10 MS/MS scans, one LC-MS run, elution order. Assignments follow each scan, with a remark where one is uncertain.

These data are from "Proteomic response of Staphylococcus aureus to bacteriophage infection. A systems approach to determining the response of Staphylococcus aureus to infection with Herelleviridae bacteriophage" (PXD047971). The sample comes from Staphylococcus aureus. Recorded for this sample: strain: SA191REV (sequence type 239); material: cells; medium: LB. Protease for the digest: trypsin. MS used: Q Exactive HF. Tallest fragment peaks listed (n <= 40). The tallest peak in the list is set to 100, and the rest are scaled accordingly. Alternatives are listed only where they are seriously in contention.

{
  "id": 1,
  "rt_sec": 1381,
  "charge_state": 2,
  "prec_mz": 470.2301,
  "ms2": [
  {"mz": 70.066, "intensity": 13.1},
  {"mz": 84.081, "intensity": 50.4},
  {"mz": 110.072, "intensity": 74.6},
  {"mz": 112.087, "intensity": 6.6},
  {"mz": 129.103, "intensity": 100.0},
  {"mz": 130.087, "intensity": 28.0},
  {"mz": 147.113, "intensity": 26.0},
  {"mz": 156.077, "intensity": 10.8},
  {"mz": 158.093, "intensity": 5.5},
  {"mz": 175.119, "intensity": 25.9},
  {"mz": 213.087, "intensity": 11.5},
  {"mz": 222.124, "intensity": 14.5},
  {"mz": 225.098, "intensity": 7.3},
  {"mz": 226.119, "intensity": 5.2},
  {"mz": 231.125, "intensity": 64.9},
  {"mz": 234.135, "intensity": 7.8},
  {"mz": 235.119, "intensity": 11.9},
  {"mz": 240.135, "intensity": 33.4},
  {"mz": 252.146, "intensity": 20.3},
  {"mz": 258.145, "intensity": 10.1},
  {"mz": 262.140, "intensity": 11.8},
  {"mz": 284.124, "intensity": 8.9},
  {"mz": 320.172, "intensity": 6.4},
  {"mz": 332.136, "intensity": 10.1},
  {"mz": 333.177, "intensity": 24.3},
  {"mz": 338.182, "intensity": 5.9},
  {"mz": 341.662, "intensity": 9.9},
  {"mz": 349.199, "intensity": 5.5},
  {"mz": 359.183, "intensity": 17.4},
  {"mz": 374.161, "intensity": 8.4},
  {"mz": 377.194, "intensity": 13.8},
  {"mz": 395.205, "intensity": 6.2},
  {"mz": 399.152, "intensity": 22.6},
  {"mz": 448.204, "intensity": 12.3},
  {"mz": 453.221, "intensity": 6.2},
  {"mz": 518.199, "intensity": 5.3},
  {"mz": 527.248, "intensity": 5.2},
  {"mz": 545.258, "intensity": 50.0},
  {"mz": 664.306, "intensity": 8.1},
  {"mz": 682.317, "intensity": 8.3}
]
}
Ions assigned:
mz,ion
147.113,y1 +K
262.140,y2 +D
333.177,y3 +A
448.204,y4 +D
545.258,y5 +P
682.317,y6 +H
341.662,y6++
258.145,b2 +EK
395.205,b3 +H
129.103,y1-H2O
130.087,y1-NH3
527.248,y5-H2O
664.306,y6-H2O
240.135,b2-H2O
377.194,b3-H2O
213.087,internal PD
235.119,internal HP
284.124,internal PDA
399.152,internal PDAD
70.066,Imm-P
84.081,Imm-K-NH3
110.072,Imm-H
Assignment: EKHPDADK [99%]
Monoisotopic mass: 938.4458 Da; Error: -0.1 ppm; Bond coverage: 6 of 7; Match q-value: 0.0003; Neutral mass: 938.446 Da

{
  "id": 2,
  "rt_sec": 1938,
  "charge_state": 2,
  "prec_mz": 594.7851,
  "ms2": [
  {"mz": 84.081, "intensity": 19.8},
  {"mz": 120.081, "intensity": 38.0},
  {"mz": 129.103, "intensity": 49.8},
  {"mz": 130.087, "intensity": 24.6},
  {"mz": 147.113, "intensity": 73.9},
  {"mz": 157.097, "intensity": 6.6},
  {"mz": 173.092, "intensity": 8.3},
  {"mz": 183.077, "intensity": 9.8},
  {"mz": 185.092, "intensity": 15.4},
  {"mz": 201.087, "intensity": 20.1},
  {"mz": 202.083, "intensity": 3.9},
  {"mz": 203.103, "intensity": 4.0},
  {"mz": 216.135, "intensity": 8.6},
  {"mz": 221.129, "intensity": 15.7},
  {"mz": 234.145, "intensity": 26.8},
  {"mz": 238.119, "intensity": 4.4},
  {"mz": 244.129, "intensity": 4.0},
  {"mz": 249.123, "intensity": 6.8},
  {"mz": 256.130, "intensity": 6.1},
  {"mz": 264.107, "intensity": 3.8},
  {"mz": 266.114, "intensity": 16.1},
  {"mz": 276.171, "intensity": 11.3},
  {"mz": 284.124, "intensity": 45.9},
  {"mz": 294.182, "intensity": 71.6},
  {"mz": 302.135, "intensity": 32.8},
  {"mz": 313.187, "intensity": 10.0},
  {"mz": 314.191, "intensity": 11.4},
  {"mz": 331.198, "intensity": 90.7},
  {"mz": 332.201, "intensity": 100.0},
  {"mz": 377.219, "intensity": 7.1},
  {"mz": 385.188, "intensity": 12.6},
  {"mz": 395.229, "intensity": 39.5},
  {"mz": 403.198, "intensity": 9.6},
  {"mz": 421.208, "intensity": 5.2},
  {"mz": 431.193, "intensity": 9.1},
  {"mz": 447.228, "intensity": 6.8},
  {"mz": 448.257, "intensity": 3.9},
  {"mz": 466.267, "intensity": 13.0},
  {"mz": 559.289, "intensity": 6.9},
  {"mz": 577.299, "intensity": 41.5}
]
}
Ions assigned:
mz,ion
276.171,y2 +TR
Assignment: DQINGQQETR [50%]
Neutral mass: 1187.556 Da

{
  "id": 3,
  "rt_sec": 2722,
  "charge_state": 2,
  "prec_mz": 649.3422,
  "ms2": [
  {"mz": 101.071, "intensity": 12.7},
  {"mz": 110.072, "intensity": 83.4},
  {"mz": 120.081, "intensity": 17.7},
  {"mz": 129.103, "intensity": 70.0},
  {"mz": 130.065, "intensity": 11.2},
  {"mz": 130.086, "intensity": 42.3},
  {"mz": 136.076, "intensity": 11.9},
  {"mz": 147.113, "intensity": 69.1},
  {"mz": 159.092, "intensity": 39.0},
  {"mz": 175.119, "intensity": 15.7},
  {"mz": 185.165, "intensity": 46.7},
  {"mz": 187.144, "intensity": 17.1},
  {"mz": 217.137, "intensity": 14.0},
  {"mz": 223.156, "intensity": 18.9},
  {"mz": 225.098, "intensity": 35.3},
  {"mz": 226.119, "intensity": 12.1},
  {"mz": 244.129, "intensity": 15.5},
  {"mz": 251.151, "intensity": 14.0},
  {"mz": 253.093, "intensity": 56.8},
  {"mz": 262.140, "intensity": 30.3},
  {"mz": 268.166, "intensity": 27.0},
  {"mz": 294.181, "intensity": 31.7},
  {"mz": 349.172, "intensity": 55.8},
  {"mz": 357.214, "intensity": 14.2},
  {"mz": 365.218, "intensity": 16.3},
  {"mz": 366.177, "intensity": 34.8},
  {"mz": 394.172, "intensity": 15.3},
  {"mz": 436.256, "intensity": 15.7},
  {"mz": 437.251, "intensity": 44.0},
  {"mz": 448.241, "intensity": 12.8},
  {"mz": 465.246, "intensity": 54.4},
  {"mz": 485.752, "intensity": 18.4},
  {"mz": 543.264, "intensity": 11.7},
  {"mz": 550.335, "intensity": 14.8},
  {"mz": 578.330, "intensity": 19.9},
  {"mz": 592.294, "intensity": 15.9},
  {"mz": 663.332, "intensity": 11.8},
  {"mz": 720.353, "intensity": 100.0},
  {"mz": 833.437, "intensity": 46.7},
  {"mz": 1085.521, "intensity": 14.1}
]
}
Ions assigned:
mz,ion
147.113,y1 +K
262.140,y2 +D
349.172,y3 +S
448.241,y4 +V
592.294,y6 +GS
663.332,y7 +A
720.353,y8 +G
833.437,y9 +I
485.752,y10++ +H
1085.521,y11 +D
543.264,y11++
465.246,b4
578.330,b5 +I
129.103,y1-H2O
130.086,y1-NH3
244.129,y2-H2O
185.165,a2
437.251,a4
550.335,a5
223.156,internal HI-CO
225.098,internal DH-CO
251.151,internal HI
253.093,internal DH
366.177,internal IDH
110.072,Imm-H
Assignment: VIDHIGAGSVSDK [99%]
Monoisotopic mass: 1296.6674 Da; Error: +1.9 ppm; Bond coverage: 10 of 12; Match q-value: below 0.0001; Organism: Staphylococcus aureus; Neutral mass: 1296.670 Da

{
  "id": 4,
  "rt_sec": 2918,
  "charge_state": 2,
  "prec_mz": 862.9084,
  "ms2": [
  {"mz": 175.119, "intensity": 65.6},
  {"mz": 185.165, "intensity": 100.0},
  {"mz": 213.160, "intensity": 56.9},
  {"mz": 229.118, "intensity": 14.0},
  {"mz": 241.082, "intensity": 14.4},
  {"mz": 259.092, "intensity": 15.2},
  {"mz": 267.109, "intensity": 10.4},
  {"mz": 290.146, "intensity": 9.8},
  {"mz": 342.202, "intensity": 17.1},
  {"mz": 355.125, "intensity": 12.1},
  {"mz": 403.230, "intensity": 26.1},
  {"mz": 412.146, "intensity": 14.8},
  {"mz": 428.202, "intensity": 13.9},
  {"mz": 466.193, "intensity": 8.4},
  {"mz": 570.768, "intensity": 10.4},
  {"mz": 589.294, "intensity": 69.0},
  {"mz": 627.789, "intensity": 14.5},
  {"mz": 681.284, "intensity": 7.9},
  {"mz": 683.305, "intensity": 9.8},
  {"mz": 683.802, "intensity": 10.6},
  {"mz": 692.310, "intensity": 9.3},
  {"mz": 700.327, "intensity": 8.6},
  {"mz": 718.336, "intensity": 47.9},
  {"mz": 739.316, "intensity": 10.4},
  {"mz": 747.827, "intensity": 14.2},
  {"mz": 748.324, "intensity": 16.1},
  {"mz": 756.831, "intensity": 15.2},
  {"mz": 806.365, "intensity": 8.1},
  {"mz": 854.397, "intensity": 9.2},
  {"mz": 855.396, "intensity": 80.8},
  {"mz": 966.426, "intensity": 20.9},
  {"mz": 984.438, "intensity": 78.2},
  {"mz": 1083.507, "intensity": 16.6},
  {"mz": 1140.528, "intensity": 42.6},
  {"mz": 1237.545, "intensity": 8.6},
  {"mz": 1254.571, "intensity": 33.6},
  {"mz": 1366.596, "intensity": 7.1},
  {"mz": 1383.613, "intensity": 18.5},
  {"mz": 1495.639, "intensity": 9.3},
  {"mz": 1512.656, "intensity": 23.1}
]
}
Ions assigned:
mz,ion
175.119,y1 +R
290.146,y2 +D
403.230,y3 +L
589.294,y5 +GE
718.336,y6 +E
855.396,y7 +H
428.202,y7++
984.438,y8 +E
1083.507,y9 +V
1140.528,y10 +G
570.768,y10++
1254.571,y11 +N
627.789,y11++
1383.613,y12 +E
692.310,y12++
1512.656,y13 +E
756.831,y13++
806.365,y14++ +V
213.160,b2 +LV
342.202,b3 +E
700.327,y6-H2O
966.426,y8-H2O
1237.545,y11-NH3
1366.596,y12-NH3
683.305,y12-H2O++
683.802,y12-NH3++
1495.639,y13-NH3
747.827,y13-H2O++
748.324,y13-NH3++
185.165,a2
854.397,prec-NH3++
229.118,internal VE
241.082,internal EE-H2O
259.092,internal EE
267.109,internal EH
Assignment: LVEENGVEHEGELDR [99%]
Monoisotopic mass: 1723.8013 Da; Error: +0.5 ppm; Bond coverage: 13 of 14; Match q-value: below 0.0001; Organism: Staphylococcus aureus; Neutral mass: 1723.802 Da

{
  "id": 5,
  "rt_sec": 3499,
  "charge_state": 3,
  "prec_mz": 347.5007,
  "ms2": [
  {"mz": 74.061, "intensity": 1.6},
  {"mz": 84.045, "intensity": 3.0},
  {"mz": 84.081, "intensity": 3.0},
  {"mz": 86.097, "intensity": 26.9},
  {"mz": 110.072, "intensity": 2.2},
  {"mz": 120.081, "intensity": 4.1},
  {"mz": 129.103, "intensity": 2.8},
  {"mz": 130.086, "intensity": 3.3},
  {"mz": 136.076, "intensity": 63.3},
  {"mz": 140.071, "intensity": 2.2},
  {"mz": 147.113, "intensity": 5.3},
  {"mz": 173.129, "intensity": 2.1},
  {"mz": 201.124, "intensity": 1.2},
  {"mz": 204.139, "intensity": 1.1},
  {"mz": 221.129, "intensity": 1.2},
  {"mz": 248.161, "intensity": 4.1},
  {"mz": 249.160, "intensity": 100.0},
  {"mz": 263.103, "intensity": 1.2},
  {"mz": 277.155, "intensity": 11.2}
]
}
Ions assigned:
mz,ion
147.113,y1 +K
74.061,y1++
129.103,y1-H2O
130.086,y1-NH3
277.155,y2-NH3
84.045,Imm-E-H2O
84.081,Imm-K-NH3
110.072,Imm-H
120.081,Imm-F
Assignment: ETTFHMFK [60%]
Neutral mass: 1039.480 Da

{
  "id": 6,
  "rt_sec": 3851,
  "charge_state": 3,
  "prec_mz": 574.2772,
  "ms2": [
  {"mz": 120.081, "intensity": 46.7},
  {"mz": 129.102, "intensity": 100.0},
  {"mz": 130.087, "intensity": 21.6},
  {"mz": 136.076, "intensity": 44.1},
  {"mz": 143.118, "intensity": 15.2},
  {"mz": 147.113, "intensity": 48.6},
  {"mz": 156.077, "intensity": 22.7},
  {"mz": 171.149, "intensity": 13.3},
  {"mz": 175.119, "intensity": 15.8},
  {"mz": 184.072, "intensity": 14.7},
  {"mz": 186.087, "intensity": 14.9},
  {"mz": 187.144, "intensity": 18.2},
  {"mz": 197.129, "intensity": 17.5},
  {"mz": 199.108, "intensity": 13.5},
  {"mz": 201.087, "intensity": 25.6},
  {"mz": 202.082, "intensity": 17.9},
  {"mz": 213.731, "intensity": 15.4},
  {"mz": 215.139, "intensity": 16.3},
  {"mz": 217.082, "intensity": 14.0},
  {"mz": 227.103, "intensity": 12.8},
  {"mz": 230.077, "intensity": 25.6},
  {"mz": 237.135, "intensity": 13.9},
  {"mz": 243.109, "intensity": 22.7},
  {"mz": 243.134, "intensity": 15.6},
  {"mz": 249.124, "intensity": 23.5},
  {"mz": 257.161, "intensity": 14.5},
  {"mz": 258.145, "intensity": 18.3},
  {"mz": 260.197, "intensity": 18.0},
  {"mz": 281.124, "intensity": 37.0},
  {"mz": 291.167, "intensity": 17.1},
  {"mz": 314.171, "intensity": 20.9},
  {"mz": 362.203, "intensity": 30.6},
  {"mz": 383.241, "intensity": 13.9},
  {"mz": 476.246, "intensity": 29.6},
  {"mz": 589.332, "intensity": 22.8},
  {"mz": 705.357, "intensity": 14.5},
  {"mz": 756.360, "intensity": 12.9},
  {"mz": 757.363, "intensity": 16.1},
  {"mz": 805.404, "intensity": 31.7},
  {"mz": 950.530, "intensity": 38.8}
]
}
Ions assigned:
mz,ion
147.113,y1 +K
362.203,y3 +SQ
476.246,y4 +N
589.332,y5 +I
805.404,y7 +SE
186.087,b2 +AN
243.109,b3 +G
129.102,y1-H2O
130.087,y1-NH3
257.161,y2-H2O
258.145,y2-NH3
Assignment: ANGMIETAQSEINSQK [90%]
Monoisotopic mass: 1719.8098 Da; Error: +0.0 ppm; Bond coverage: 7 of 15; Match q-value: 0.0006; Organism: Staphylococcus aureus; Neutral mass: 1719.810 Da

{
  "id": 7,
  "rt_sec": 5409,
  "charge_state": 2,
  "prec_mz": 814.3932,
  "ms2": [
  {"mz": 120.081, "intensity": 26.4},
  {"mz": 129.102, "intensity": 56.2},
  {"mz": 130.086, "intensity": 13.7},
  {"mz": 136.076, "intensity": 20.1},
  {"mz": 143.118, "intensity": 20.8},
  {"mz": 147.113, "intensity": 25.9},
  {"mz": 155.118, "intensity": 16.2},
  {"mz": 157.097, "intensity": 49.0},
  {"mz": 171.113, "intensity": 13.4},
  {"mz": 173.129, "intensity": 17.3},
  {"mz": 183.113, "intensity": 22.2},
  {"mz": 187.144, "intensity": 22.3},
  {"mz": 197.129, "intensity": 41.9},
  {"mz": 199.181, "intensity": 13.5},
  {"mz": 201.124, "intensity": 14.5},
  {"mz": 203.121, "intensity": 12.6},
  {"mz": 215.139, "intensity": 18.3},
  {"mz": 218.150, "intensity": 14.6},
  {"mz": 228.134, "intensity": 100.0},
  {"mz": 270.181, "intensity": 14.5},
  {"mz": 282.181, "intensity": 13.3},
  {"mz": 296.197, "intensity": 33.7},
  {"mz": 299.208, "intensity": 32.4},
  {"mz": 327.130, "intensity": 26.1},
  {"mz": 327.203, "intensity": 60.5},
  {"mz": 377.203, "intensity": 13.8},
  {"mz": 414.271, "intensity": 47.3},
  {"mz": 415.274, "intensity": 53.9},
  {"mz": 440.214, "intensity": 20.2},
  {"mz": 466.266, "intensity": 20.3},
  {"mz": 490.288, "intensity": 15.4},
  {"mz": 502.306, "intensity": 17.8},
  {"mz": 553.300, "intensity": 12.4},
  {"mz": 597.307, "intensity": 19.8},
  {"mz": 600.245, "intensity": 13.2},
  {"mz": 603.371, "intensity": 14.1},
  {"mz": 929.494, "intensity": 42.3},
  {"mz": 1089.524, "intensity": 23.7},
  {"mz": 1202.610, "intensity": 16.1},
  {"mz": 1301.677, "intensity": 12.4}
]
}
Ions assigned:
mz,ion
147.113,y1 +K
218.150,y2 +A
466.266,y4 +TF
597.307,y5 +M
215.139,b2 +LT
129.102,y1-H2O
130.086,y1-NH3
201.124,y2-NH3
197.129,b2-H2O
296.197,b3-H2O
187.144,a2
120.081,Imm-F
Assignment: LTVMNDDEIMTFAK [90%]
Monoisotopic mass: 1626.7633 Da; Error: +5.2 ppm; Bond coverage: 5 of 13; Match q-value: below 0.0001; Organism: Staphylococcus aureus; Neutral mass: 1626.772 Da
Looks chimeric with: GVAVVIC[Carbamidomethyl]PNDLLTEK/2 at m/z 814.44, with b2 157.097, b3 228.134, b4 327.203, y3 377.203, y4 490.288, y5 603.371, y8 929.494, y9 1089.524, y10 1202.610, y11 1301.677

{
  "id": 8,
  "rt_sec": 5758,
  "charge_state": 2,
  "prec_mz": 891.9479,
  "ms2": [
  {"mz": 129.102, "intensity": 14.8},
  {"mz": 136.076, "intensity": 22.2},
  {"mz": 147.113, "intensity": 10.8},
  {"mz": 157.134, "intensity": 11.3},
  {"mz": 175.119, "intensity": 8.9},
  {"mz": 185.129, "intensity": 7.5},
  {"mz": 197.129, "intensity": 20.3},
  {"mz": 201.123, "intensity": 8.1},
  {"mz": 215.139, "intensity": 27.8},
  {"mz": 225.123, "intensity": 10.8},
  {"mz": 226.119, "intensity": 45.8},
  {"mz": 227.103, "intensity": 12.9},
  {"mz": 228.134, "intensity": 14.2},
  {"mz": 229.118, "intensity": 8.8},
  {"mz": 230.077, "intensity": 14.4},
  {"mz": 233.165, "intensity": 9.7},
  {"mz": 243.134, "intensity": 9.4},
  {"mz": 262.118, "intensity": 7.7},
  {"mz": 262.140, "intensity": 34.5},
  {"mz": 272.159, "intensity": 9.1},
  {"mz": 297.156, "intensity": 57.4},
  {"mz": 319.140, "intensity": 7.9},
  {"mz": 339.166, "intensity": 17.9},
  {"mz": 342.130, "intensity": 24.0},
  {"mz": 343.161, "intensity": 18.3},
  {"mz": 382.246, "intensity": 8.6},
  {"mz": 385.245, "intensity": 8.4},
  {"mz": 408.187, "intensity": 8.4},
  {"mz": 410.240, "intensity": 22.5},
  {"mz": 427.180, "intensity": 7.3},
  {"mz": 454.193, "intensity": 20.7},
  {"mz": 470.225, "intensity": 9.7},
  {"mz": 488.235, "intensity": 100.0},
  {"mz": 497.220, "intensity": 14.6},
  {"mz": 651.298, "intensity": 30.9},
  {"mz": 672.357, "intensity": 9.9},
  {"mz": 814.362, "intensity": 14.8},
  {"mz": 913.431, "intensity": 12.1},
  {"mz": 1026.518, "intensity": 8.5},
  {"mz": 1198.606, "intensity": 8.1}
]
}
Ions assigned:
mz,ion
147.113,y1 +K
262.140,y2 +D
488.235,y4 +PE
651.298,y5 +Y
814.362,y6 +Y
913.431,y7 +V
1026.518,y8 +L
1198.606,y10 +TA
243.134,b2 +EL
129.102,y1-H2O
470.225,y4-H2O
225.123,b2-H2O
339.166,b3-H2O
454.193,b4-H2O
215.139,a2
157.134,internal AL-CO
185.129,internal AL
201.123,internal DL-CO
227.103,internal PE
228.134,internal LN
229.118,internal DL
230.077,internal ND
342.130,internal PED
343.161,internal LND
385.245,internal TALV
136.076,Imm-Y
Assignment: ELNDLTALVYYPEDK [99%]
Monoisotopic mass: 1781.8723 Da; Error: +5.0 ppm; Bond coverage: 9 of 14; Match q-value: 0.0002; Organism: Staphylococcus aureus; Neutral mass: 1781.881 Da

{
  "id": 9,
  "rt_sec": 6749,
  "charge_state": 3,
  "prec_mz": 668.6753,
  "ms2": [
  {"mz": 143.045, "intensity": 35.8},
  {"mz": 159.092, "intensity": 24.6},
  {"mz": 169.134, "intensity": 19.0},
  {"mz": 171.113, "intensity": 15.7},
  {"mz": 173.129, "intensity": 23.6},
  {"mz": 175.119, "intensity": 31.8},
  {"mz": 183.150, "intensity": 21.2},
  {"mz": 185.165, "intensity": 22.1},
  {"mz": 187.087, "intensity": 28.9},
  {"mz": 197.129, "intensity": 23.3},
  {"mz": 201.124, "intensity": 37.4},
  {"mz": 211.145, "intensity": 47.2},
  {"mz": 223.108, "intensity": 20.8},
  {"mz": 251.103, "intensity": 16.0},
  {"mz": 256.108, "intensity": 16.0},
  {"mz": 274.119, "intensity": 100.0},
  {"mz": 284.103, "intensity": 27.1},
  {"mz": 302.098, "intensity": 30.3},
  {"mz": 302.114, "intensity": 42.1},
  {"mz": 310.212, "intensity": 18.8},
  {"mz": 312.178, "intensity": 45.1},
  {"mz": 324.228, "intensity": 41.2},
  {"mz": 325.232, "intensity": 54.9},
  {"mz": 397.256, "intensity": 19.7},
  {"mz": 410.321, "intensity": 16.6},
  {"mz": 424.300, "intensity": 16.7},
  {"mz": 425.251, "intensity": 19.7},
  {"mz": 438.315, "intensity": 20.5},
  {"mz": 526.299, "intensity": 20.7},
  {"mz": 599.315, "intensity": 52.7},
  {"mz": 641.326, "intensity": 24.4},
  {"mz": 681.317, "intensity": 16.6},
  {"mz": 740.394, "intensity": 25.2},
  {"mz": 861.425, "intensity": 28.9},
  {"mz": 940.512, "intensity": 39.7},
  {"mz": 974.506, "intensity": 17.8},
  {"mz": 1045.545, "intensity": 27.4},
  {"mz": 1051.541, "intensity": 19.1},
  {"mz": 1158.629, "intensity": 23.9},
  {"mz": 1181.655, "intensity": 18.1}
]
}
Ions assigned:
mz,ion
397.256,y3 +HIK
526.299,y4 +E
641.326,y5 +D
740.394,y6 +V
940.512,y8 +SL
1181.655,y10 +LQ
302.114,b2 +DW
1051.541,y9-NH3
284.103,b2-H2O
274.119,a2
159.092,Imm-W
Assignment: DWASLSYLQSLVDEHIK [90%]
Monoisotopic mass: 2003.0000 Da; Error: +2.0 ppm; Bond coverage: 7 of 16; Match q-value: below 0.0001; Neutral mass: 2003.004 Da

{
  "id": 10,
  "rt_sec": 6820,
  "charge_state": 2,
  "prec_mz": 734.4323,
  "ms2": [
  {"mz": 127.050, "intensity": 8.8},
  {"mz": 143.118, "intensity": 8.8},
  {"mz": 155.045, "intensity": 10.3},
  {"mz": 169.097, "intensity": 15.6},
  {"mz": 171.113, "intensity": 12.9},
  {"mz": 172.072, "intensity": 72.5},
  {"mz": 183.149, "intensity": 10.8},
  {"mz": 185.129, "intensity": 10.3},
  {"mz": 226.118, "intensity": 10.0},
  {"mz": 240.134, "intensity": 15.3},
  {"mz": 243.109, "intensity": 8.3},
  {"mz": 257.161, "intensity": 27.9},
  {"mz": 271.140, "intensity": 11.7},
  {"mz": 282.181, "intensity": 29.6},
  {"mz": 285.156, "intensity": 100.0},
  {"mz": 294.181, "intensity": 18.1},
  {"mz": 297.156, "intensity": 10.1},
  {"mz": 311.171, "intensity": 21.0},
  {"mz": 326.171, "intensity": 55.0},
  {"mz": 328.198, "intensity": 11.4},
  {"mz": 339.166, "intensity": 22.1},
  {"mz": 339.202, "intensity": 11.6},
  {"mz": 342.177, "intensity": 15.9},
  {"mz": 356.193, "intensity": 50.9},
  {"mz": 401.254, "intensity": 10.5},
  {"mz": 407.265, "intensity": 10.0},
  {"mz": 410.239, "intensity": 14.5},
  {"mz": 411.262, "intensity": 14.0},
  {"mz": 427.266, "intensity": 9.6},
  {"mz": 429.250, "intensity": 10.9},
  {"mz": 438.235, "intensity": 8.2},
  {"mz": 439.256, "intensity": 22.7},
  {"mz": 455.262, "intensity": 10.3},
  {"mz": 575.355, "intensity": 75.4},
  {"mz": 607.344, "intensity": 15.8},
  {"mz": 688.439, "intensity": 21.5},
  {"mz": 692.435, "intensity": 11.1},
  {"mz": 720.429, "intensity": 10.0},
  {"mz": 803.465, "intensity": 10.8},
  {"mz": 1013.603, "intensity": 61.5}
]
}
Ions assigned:
mz,ion
294.181,y2 +FK
407.265,y3 +L
575.355,y5 +PA
688.439,y6 +L
803.465,y7 +D
1013.603,y9 +PL
172.072,b2 +GN
285.156,b3 +I
356.193,b4 +A
455.262,b5 +V
155.045,b2-NH3
339.166,b4-NH3
438.235,b5-NH3
257.161,a3
328.198,a4
427.266,a5
143.118,internal AV-CO
169.097,internal PA
171.113,internal AV
185.129,internal IA
282.181,internal LPA
326.171,internal PLD
429.250,internal PALF
439.256,internal PLDL
607.344,internal PLDLPA
Assignment: GNIAVPLDLPALFK [99%]
Monoisotopic mass: 1466.8497 Da; Error: +0.2 ppm; Bond coverage: 9 of 13; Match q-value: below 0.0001; Neutral mass: 1466.850 Da